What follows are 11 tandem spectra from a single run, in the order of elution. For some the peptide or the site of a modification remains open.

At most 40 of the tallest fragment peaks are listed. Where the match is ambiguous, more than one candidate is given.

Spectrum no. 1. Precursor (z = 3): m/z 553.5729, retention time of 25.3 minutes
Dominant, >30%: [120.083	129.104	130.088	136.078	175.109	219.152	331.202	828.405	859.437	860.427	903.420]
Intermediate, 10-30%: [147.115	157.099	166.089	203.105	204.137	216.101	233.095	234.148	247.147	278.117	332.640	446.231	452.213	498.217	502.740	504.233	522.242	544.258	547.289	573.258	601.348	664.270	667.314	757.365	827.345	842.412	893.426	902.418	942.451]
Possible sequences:
* (carb)-SHHVC(cam)PAC(cam)GQYDGK - 0.30
Peak identities: {"y1-18": 129.104, "y1-17": 130.088, "imm. Y": 136.078, "y1": 147.115, "y2": 204.137, "b5^2+": 332.640, "y9^2+": 498.217, "b4": 504.233, "b5": 664.270, "y6": 667.314, "y7": 827.345}

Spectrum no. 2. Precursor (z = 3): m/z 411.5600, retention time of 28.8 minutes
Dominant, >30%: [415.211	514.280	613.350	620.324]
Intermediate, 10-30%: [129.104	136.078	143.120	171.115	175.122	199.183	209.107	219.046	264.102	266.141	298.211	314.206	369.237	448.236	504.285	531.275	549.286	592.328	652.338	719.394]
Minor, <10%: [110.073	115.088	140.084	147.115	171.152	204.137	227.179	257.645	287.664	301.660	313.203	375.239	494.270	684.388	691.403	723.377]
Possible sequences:
* RAGYTAVVSH(ox)R - 0.75
Peak identities: {"imm. H": 110.073, "imm. Y": 136.078, "internal AV-28": 143.120, "internal AV": 171.115, "y1": 175.122, "y4^2+": 257.645, "b5-18^2+": 266.141, "b6-18^2+": 301.660, "y3": 415.211, "b4": 448.236, "y4": 514.280, "b5-18": 531.275, "b5": 549.286, "a6": 592.328, "y5": 613.350, "b6": 620.324, "y6": 684.388, "a7": 691.403, "b7": 719.394}

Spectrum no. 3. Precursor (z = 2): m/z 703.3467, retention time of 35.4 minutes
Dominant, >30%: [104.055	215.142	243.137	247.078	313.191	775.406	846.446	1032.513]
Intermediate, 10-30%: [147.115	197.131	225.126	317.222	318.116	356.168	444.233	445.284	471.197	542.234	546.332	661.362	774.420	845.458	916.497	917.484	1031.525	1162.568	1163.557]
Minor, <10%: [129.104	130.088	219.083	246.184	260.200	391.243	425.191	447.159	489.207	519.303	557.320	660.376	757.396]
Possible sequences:
* EIMDAAN(deam)NTGAAVK - 0.45
* EIMDAANN(deam)TGAAVK - 0.45
* EIMDAANNTGAAVK at M+1 - 0.05
Peak identities, assuming the first: {"imm. M": 104.055, "y1-18": 129.104, "y1-17": 130.088, "y1": 147.115, "a2": 215.142, "internal MD-28": 219.083, "b2-18": 225.126, "b2": 243.137, "y2": 246.184, "internal MD": 247.078, "y3": 317.222, "internal MDA": 318.116, "b3-18": 356.168, "y5": 445.284, "b4-18": 471.197, "b4": 489.207, "b5-18": 542.234, "y6": 546.332, "y7": 660.376, "y8-18": 757.396, "y8": 775.406, "y9": 846.446, "y10": 917.484, "y11": 1032.513, "y12": 1163.557}

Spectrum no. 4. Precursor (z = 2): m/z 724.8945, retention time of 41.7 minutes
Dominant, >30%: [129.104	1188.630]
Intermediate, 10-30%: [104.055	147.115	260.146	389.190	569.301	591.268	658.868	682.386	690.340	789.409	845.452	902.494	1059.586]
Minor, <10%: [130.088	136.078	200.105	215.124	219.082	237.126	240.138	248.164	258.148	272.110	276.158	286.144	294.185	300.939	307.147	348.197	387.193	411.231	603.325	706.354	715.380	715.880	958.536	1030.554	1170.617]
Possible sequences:
* MKETIYLGTYTK at M+1 - 0.99
Bond coverage: 10 of 11 | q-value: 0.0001 | Residues whose order the peaks leave open: G8-T9
Peak identities: {"imm. M": 104.055, "y1-18": 129.104, "y1-17": 130.088, "imm. Y": 136.078, "y1": 147.115, "internal KE-18": 240.138, "y2": 248.164, "internal KE": 258.148, "b2": 260.146, "b3": 389.190, "y3": 411.231, "y5": 569.301, "b5": 603.325, "y11^2+": 658.868, "y6": 682.386, "p-18^2+": 715.380, "p-17^2+": 715.880, "y7": 845.452, "y8": 958.536, "y9": 1059.586, "y10-18": 1170.617, "y10": 1188.630}

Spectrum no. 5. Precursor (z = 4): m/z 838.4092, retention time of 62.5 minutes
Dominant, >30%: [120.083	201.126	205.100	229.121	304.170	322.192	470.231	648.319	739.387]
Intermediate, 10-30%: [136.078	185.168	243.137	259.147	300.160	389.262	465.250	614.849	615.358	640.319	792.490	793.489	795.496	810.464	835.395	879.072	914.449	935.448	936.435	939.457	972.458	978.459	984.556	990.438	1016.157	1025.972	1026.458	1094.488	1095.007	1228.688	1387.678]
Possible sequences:
* FGVIEGLMTTIHAYTGDQM(ox)TLDGPHPGGDFR at M+1 - 0.85
Bond coverage: 10 of 30 | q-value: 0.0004 | Protein: Glyceraldehyde-3-phosphate dehydrogenase (gap, A0A2R7ZY66) | Location: 167-197 | Taxon: Carnobacterium divergens | Residues whose order the peaks leave open: F1-G2, G6-I11, Y14-D22, G23-H25, P26-D29, F30-R31
Peak identities: {"imm. F": 120.083, "imm. Y": 136.078, "internal LD-28": 201.126, "b2": 205.100, "internal LD": 229.121, "internal IE": 243.137, "internal IEG": 300.160, "b3": 304.170, "y2": 322.192, "y9^2+": 470.231, "y6": 648.319, "y26^3+": 935.448, "y9": 939.457, "y27^3+": 978.459, "y18^2+": 990.438, "y28^3+": 1016.157, "y19^2+": 1025.972, "y20^2+": 1094.488}

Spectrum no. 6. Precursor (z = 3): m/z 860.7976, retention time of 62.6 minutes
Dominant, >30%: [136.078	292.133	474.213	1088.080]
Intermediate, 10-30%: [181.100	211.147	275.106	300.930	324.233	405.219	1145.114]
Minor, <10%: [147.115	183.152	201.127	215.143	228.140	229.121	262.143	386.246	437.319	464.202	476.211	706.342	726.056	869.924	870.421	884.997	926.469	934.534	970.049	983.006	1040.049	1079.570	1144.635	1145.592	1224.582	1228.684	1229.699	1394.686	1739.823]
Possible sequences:
* YQLPILITENGLGAFDKLESDDK at M+1 - 0.90
Bond coverage: 11 of 22 | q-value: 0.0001 | Protein: Glycoside hydrolase family 1 protein (CKN69_05800, A0A2R8A347) | Location: 372-394 | Taxon: Carnobacterium divergens | Residues whose order the peaks leave open: Y1-Q2, P4-I5, T8-N10, G11-L12, G13-K17, L18-E19, S20-D21
Peak identities: {"imm. Y": 136.078, "y1": 147.115, "internal LP-28": 183.152, "internal LP": 211.147, "internal IT": 215.143, "y2": 262.143, "b2-17": 275.106, "b2": 292.133, "internal LPI": 324.233, "b3": 405.219, "internal LPIL": 437.319, "y4": 464.202, "y6": 706.342, "y16^2+": 869.924, "y16^2+ 13C": 870.421, "y17^2+": 926.469, "y18^2+": 983.006, "y20-17^2+": 1079.570, "y20^2+": 1088.080, "y21^2+": 1144.635, "y11": 1224.582, "y13": 1394.686}

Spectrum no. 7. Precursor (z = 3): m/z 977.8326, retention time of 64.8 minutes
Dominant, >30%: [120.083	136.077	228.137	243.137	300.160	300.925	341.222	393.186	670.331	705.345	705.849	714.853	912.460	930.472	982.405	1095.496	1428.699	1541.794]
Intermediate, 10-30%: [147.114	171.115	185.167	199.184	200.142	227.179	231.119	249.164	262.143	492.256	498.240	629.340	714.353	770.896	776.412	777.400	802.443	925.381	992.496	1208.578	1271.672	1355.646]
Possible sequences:
* VMVAEDLTAP(ox)GYPTIFIIGDC(cam)SAVMDK at M+2 - 0.85
* VMVAEDLTAPGYP(ox)TIFIIGDC(cam)SAVMDK at M+2 - 0.05
Bond coverage: 11 of 26 | Residues whose order the peaks leave open: V1-M2, V3-A9, P10-I15, D20-A23
Peak identities, assuming the first: {"imm. F": 120.083, "imm. Y": 136.077, "y1": 147.114, "b2": 231.119, "y2": 262.143, "internal VAE": 300.160, "y3": 393.186, "y4": 492.256, "b9-18": 912.460, "y8": 925.381, "b9": 930.472, "y9": 982.405, "y10": 1095.496, "y11": 1208.578, "y12": 1355.646}

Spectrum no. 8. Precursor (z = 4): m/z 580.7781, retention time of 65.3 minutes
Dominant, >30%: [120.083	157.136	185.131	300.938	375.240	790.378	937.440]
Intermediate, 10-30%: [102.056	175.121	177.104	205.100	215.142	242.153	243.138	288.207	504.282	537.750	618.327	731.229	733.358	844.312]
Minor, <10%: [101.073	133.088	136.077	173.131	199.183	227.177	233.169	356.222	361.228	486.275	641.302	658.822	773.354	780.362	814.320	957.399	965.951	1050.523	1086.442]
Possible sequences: no peptide assigned

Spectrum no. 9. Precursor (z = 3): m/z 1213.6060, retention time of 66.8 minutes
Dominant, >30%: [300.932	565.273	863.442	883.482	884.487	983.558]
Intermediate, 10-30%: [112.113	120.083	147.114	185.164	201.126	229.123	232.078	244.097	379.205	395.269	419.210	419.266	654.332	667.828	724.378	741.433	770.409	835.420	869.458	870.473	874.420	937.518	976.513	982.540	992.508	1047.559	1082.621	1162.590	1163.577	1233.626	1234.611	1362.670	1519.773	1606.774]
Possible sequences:
* SIMGVM(ox)SLGVGQGADVVITAEGADEADAINAIADTMK at M+2 - 0.65
* SIM(ox)GVMSLGVGQGADVVITAEGADEADAINAIADTMK at M+2 - 0.25
Protein: Phosphocarrier protein HPr (CKN69_08025, A0A2R8A012) | Location: 46-82 | Taxon: Carnobacterium divergens
Peak identities, assuming the first: {"y1": 147.114, "b2": 201.126, "internal GAD": 244.097, "y3": 379.205, "y5": 565.273, "b8": 835.420, "y8": 863.442, "b9-18": 874.420, "y9": 976.513, "y10": 1047.559, "y11": 1162.590, "y12": 1233.626, "y13": 1362.670}

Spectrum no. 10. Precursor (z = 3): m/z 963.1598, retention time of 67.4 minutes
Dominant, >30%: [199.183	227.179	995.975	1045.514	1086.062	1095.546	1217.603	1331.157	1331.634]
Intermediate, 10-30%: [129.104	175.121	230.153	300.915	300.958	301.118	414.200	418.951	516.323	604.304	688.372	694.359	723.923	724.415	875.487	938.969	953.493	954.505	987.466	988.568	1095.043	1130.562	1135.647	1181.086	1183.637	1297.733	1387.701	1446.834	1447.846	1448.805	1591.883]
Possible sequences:
* IINDATAVVDEMLDGLTYAH(cam)GDLVER - 0.40
Peak identities: {"y1": 175.121, "a2": 199.183, "b2": 227.179, "internal NDA": 301.118, "internal INDA": 414.200, "y4": 516.323, "y6": 688.372, "y12^2+": 694.359, "y8": 953.493, "y17-17^2+": 987.466, "y17^2+": 995.975, "y18^2+": 1045.514, "y19^2+": 1095.043, "y19^2+ 13C": 1095.546, "y20^2+": 1130.562, "y21^2+": 1181.086, "y10": 1217.603, "y12": 1387.701}

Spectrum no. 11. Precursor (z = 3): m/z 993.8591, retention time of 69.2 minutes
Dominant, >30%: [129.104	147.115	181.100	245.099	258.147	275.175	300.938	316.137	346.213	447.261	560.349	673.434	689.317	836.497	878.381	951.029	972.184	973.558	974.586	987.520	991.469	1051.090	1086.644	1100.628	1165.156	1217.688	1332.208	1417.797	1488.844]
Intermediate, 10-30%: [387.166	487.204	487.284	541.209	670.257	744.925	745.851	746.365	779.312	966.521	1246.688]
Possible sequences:
* M(ox)PAGNYEVLSGNQIASLMLHYLLTAQK at M+1 - 0.98
Bond coverage: 20 of 26 | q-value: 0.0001 | Protein: Phosphoglucomutase (CKN69_00480, A0A7Z8D3Z5) | Location: 317-343 | Taxon: Carnobacterium divergens | Residues whose order the peaks leave open: M1-P2, G4-N5, G11-I14, S16-L17
Peak identities: {"y1-18": 129.104, "y1": 147.115, "b2-64": 181.100, "b2": 245.099, "y2-17": 258.147, "y2": 275.175, "b3": 316.137, "y3": 346.213, "internal SGNQ": 387.166, "y4": 447.261, "b5": 487.204, "y8^2+": 487.284, "y5": 560.349, "y6": 673.434, "y13^2+": 744.925, "b7": 779.312, "y7": 836.497, "b8": 878.381, "y17^2+": 951.029, "p-64^3+": 972.184, "y8": 973.558, "p-18^3+": 987.520, "b9": 991.469, "y19^2+": 1051.090, "y9": 1086.644, "y20^2+": 1100.628, "y21^2+": 1165.156, "y10": 1217.688, "y22^2+": 1246.688, "y24^2+": 1332.208, "y12": 1417.797, "y13": 1488.844}

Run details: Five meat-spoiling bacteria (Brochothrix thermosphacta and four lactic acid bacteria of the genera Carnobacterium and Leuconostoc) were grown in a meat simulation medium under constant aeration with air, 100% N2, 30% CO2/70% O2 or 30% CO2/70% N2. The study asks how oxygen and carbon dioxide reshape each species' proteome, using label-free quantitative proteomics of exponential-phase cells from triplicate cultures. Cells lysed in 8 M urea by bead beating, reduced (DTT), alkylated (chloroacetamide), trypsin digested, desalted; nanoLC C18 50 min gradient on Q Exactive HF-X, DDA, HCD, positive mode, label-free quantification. Sample details: material: bacterial cells; medium: meat simulation medium; time: exponential growth phase. Proteins were cut into peptides with trypsin. Spectra from Q Exactive HF-X, fragmentation method HCD.